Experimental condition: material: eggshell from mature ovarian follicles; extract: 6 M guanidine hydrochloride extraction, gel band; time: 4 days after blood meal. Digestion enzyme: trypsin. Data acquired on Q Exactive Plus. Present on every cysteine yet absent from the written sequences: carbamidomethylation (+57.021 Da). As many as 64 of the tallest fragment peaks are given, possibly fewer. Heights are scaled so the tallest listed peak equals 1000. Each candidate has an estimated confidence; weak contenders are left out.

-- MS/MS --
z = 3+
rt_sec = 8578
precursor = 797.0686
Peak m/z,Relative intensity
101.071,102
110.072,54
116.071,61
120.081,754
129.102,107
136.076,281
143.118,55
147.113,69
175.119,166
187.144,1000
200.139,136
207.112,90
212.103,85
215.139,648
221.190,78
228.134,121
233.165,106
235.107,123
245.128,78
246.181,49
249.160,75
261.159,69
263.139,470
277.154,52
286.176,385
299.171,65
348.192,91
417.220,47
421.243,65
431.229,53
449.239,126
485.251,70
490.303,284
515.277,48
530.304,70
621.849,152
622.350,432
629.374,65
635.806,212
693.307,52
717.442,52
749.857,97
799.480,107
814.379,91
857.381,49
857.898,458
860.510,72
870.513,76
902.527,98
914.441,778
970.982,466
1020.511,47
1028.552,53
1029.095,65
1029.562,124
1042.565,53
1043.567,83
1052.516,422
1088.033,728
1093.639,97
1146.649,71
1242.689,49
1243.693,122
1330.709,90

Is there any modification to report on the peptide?
No, none to report.

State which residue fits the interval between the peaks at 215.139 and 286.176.
Gap: 71.037 | Match: alanine (A) | Residue mass: 71.037

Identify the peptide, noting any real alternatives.
TLAYIISELDELEREEFYR
ID confidence: almost certain, 99%
Not ruled out: n/a

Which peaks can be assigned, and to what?
175.119 = y1 | 485.251 = y3 | 635.806 = y9++ | 749.857 = y11++ | 814.379 = y12++ | 857.898 = y13++ | 914.441 = y14++ | 970.982 = y15++ | 1052.516 = y16++ | 1088.033 = y17++ | 215.139 = b2 | 286.176 = b3 | 449.239 = b4 | 431.229 = b4-H2O | 187.144 = a2 | 421.243 = a4 | 207.112 = internal AY-CO | 235.107 = internal AY | 249.160 = internal YI-CO | 277.154 = internal YI | 348.192 = internal LAY | 120.081 = F immonium | 136.076 = Y immonium